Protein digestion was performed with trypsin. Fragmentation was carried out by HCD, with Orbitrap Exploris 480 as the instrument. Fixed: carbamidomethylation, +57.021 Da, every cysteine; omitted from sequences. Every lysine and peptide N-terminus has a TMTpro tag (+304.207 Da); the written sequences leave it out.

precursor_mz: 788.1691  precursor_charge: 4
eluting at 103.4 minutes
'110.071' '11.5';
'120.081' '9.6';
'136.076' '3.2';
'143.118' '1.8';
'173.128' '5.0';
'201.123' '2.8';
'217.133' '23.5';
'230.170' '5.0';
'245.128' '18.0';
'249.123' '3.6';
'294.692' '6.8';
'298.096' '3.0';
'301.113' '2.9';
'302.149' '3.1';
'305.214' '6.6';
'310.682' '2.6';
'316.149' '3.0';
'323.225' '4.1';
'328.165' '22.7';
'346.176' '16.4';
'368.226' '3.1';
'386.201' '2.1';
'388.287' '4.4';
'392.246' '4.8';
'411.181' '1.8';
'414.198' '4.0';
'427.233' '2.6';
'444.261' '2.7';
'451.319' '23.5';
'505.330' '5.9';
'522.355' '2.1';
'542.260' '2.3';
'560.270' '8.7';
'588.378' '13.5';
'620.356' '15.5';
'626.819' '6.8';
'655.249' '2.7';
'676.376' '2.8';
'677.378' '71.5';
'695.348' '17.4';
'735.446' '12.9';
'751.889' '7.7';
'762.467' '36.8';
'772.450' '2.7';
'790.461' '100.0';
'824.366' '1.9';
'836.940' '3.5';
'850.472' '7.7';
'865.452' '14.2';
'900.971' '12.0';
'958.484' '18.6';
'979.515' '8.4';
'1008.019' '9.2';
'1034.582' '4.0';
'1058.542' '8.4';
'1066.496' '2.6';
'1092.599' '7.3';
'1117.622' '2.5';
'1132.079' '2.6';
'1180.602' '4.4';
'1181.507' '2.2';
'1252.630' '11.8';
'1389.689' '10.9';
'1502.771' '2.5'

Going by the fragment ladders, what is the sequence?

The precursor at m/z 788.1691 with charge 4+ has a neutral mass of 3148.647 Da.

Take water plus a proton (19.018) as the start and read the y series from the C-terminus:
y1 451.319: +432.301 = K(+304.21)
y2 588.378: +137.059 = H
y3 735.446: +147.068 = F
y4 850.472: +115.026 = D
y5 979.515: +129.043 = E
y6 1092.599: +113.084 = L/I
y7 1252.630: +160.031 = C(+57.02)
y8 1389.689: +137.059 = H
y9 1502.771: +113.082 = L/I
Last y ion to MH+: 1646.88 = an unresolved gap

b ladder, read from the N-terminal end, beginning with a proton (1.007):
b1 392.246: +391.239 = S with the terminal +304.21
b2 505.330: +113.084 = L/I
b3 620.356: +115.026 = D
b4 677.378: +57.022 = G
b5 790.461: +113.083 = L/I
b7 1034.582: +244.121 = a gap consistent with F + P, or L/I + M

Given the precursor mass, the b ion at 1034.582 and the y ion at 1502.771 break bonds that are 613.31 apart: an unresolved gap

Putting the steps together: SLDGL<244.121><613.31>LHCLEDFHK. This is not a full sequence. Read L as L or I.

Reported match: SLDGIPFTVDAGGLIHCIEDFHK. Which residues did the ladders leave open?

244.121 = PF (calculated 244.121)
613.31 = TVDAGGL (calculated 613.307)
Its calculated mass is 3148.651 Da, and the precursor gives 3148.647.

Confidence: confident
Peak annotations:
imm H: 110.071
imm F: 120.081
internal TV-CO: 173.128
internal TV: 201.123
internal PF-CO: 217.133
internal PF: 245.128
internal FT: 249.123
y2++: 294.692
internal HC: 298.096
internal DAGG: 301.113
whole tag: 305.214
internal TVD: 316.149
internal PFT-H2O: 328.165
internal PFT: 346.176
y3++: 368.226
b1: 392.246
internal IHC: 411.181
y1: 451.319
b2: 505.330
internal PFTVD: 560.270
y2: 588.378
b3: 620.356
y7++: 626.819
b4: 677.378
y8++: 695.348
y3: 735.446
y9++: 751.889
a5: 762.467
b5-H2O: 772.450
b5: 790.461
y11++: 836.940
y4: 850.472
y12++: 865.452
y13++: 900.971
y14++: 958.484
y5: 979.515
y15++: 1008.019
b7: 1034.582
y16++: 1058.542
y6: 1092.599
b8-H2O: 1117.622
y17++: 1132.079
y18++: 1180.602
y7: 1252.630
y8: 1389.689
y9: 1502.771